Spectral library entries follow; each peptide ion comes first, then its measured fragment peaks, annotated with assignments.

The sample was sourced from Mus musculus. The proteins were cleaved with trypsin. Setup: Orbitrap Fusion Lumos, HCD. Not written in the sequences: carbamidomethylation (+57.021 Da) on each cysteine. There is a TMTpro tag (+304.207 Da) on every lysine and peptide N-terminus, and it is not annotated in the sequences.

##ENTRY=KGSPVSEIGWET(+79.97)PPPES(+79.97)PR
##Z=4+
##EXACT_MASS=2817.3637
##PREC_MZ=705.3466
                 MZ  relative abundance          assignment
-----------------------------------------------------------
            647.386                1.00                b7^2
            732.439                0.84                b9^2
            491.294                0.68
            272.172                0.49                  y2
            590.362                0.43
            761.393                0.43            y7-H3PO4
            159.092                0.40          W immonium
            664.341                0.32            y6-H3PO4
            539.349                0.30                b5^2
            305.214                0.29         cleaved tag
            230.170                0.27
            762.317                0.26                  y6
            633.396                0.23
            582.865                0.21                b6^2
            451.320                0.21
            463.299                0.20
            859.370                0.19                  y7
            441.288                0.19                b3^2
            567.288                0.18            y5-H3PO4
            430.189                0.18                y7^2
            665.265                0.16                  y5
            393.177                0.15
            573.860                0.15            b6-H2O^2
            638.381                0.14            b7-H2O^2
            381.663                0.14                y6^2
            388.288                0.13
            152.057                0.12
            646.885                0.12
            381.200                0.11          y7-H3PO4^2
            973.472                0.11
            844.430                0.10
            689.931                0.09
            525.352                0.09
            942.407                0.09            y8-H3PO4
            244.108                0.09         internal GW
            490.229                0.09
            811.479                0.08
            633.890                0.08
            731.938                0.08
            136.062                0.08
            233.180                0.08
            332.674                0.08          y6-H3PO4^2
            931.517                0.08         b12-H3PO4^2
            264.134                0.08
            548.372                0.08
            607.388                0.07
            825.475                0.07               b10^2
            216.113                0.06      internal GW-CO
            175.119                0.06                  y1
            181.097                0.06
            649.347                0.06
            955.462                0.06
            342.129                0.06
           1216.573                0.06
            136.076                0.06
            178.374                0.06
            644.367                0.06
            562.367                0.05
            232.177                0.05
            619.372                0.05
            278.150                0.05
            292.129                0.05
            619.410                0.05
            558.328                0.05
            471.707                0.05          y8-H3PO4^2
            703.428                0.05
            212.103                0.05
            227.102                0.05         internal PE
            209.092                0.05     internal PE-H2O
            723.433                0.05            b9-H2O^2
            522.357                0.04
            120.081                0.04
            881.568                0.04                  b3
            490.331                0.04
            508.341                0.04
            569.620                0.04
            110.071                0.04
            369.262                0.04                b1^2
            737.516                0.04                  b1
           1053.438                0.04
            323.225                0.04
            538.847                0.04
            213.087                0.04
            480.209                0.04
            527.224                0.04
            478.235                0.04
            418.298                0.04
            544.745                0.04
            422.719                0.04
            296.124                0.04
            432.283                0.04            b3-H2O^2
            245.077                0.04
            310.140                0.04
            187.086                0.04
            637.880                0.03
            837.488                0.03
            617.409                0.03
            153.102                0.03
            341.193                0.03            y3-H3PO4
            542.859                0.03
Assignment confidence: firm

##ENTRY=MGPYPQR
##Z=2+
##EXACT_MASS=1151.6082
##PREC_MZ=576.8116
                 MZ  relative abundance          assignment
-----------------------------------------------------------
            997.495                1.00
            992.477                0.56
            996.490                0.46
            995.488                0.42
            383.204                0.36              y3-NH3
            175.119                0.32                  y1
            753.392                0.32                  b4
            991.477                0.31
            725.397                0.23                  a4
            152.057                0.21
            305.214                0.19         cleaved tag
            230.170                0.17
            493.276                0.17                  b2
            717.367                0.17                  y6
            436.255                0.15                  b1
            980.470                0.13
            226.118                0.12
            548.373                0.12
            400.230                0.11                  y3
            451.320                0.11
            366.177                0.09
            700.341                0.09              y6-NH3
            388.288                0.07
            923.450                0.07
            376.251                0.07
            178.372                0.07
            340.198                0.07
            136.062                0.07
            208.108                0.06
            974.451                0.06
            323.225                0.06
            787.464                0.05
            979.469                0.05
            408.260                0.05                  a1
           1026.492                0.05
            233.180                0.05
           1024.484                0.05
            660.346                0.05                  y5
           1022.478                0.05
            358.207                0.05
            110.071                0.05
            344.209                0.05
            158.092                0.05              y1-NH3
            603.341                0.04
            675.381                0.04
            978.466                0.04
            977.463                0.04
            260.107                0.04
           1021.475                0.04
            715.405                0.04
            502.295                0.04
            585.332                0.04
            155.081                0.03
            684.310                0.03
            511.293                0.03
            115.087                0.03
            272.172                0.03
            392.246                0.03
            674.380                0.03
            261.090                0.03
            243.145                0.03
            785.456                0.03
            752.389                0.03
            776.483                0.03
            465.245                0.03
            370.708                0.03
            286.151                0.03              y2-NH3
            169.134                0.03
            848.406                0.03
            478.239                0.03
            198.123                0.03
            167.082                0.03
            683.308                0.03
            505.980                0.03
            295.668                0.03
            477.300                0.03
           1020.469                0.03
            232.177                0.03
            374.236                0.03
            920.441                0.03
            112.087                0.03      R-NH3 immonium
            290.149                0.03
            448.231                0.03
            230.113                0.03
            443.301                0.03
            758.418                0.02
            546.266                0.02              y4-NH3
            445.273                0.02
            279.673                0.02
            233.128                0.02
            136.076                0.02          Y immonium
            248.194                0.02
            318.144                0.02        internal GPY
            434.258                0.02
            518.007                0.02
            297.156                0.02
            323.172                0.02
            348.256                0.02
            757.419                0.02
            314.691                0.02
Assignment confidence: good

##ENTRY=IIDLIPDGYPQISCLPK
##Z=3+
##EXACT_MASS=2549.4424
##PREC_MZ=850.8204
                 MZ  relative abundance          assignment
-----------------------------------------------------------
            548.372                1.00                  y2
            120.081                0.90
            872.577                0.74                  b5
            759.493                0.65                  b4
            178.370                0.56
            646.409                0.54                  b3
            226.118                0.53
            418.298                0.36                  b1
            451.320                0.29                  y1
            305.214                0.21         cleaved tag
            270.108                0.20        internal PDG
            908.517                0.18                  y5
            230.170                0.17
            323.225                0.16
            390.304                0.16                  a1
            405.177                0.15
            661.384                0.15
            388.288                0.13
            339.202                0.11        internal PQI
            198.123                0.10
            253.093                0.10
            913.471                0.10
            931.480                0.10
            598.388                0.09
            547.341                0.09
            875.917                0.09
            387.166                0.09
            784.831                0.09
            844.580                0.08                  a5
            484.261                0.08
            331.196                0.07
            547.371                0.07
            281.114                0.07
            661.456                0.07                  y3
            569.341                0.07
            645.408                0.07
            855.489                0.07
            732.894                0.06
            753.379                0.06
            531.383                0.06                  b2
            565.268                0.06
            818.905                0.06
            736.517                0.06
            426.233                0.06       internal PQIS
            506.771                0.06
            620.703                0.06
           1021.599                0.06                  y6
            262.118                0.06
            212.103                0.06
            821.486                0.05                  y4
           1191.550                0.05
           1346.617                0.05
            731.499                0.05                  a4
            136.075                0.05          Y immonium
            727.432                0.05
            307.140                0.05
            400.215                0.05
            110.071                0.05
            249.347                0.05
            630.558                0.05
            409.184                0.05
            762.390                0.05
            408.223                0.05
            120.078                0.05
            311.207                0.05
            610.935                0.05
            311.256                0.05
            433.171                0.05       internal PDGY
            377.920                0.04
            213.087                0.04
            349.207                0.04
            393.045                0.04
            448.147                0.04
            345.508                0.04
            120.274                0.04
            159.092                0.04
            300.961                0.04
            200.654                0.04
            152.109                0.04
            145.355                0.04
            189.140                0.04
            115.087                0.04
            153.758                0.03
            167.767                0.03
            153.916                0.03
            143.122                0.03
            111.050                0.03
            150.458                0.03
Assignment confidence: firm

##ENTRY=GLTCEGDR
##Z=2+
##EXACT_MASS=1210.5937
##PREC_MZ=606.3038
                 MZ  relative abundance          assignment
-----------------------------------------------------------
           1051.462                1.00
           1056.481                0.82
            175.119                0.79                  y1
           1055.479                0.75
           1054.474                0.59
           1050.464                0.52
            347.167                0.38                  y3
            230.170                0.19
           1039.459                0.15
            305.214                0.15         cleaved tag
            451.320                0.15
           1038.457                0.14
            576.368                0.14                  b3
            362.236                0.12                  b1
           1033.441                0.12
            475.320                0.12                  b2
           1037.482                0.12                  b7
            158.092                0.12              y1-NH3
            508.302                0.12
            574.298                0.11
            178.374                0.10
            233.180                0.10
            982.436                0.09
            112.087                0.08      R-NH3 immonium
           1083.474                0.08
            865.440                0.08                  b5
            597.299                0.07     precursor-H2O^2
            736.397                0.07                  b4
            110.071                0.07
            979.426                0.07
           1036.449                0.07
            636.240                0.07                  y5
            737.287                0.07                  y6
            348.257                0.06
            584.291                0.06
            573.333                0.06
            619.215                0.06              y5-NH3
            783.383                0.06
            359.204                0.05
            152.057                0.05
            330.141                0.05              y3-NH3
            476.210                0.05                  y4
            695.389                0.05
            837.445                0.05                  a5
            779.427                0.05
            881.368                0.05
           1085.479                0.05
            580.302                0.05
            462.130                0.05       internal CEGD
           1050.618                0.05
            388.288                0.05
            720.262                0.05              y6-NH3
            907.392                0.04
            778.930                0.04
            673.326                0.04
            486.673                0.04
            116.071                0.04
            781.934                0.04
            232.177                0.04
            850.373                0.04                  y7
           1078.457                0.04
           1082.469                0.04
            447.324                0.04                  a2
            459.758                0.04
           1056.639                0.04
           1011.456                0.04
            136.062                0.04
           1080.465                0.04
            517.307                0.04
            557.294                0.04
            268.140                0.03
            877.350                0.03
           1051.529                0.03
            580.363                0.03
            579.338                0.03
            922.460                0.03                  b6
            507.929                0.03
            546.619                0.03
            487.292                0.03
            499.789                0.03
            780.872                0.03
            502.261                0.03
           1007.435                0.03
            508.264                0.03
            116.828                0.03
            115.087                0.03
            540.621                0.03
            563.176                0.03
            573.963                0.03
            579.966                0.03
            780.373                0.03
           1057.555                0.03
            830.986                0.03
            645.388                0.03
            961.402                0.03
            508.745                0.03
            459.183                0.03              y4-NH3
           1055.636                0.03
            996.449                0.03
            731.860                0.03
Assignment confidence: firm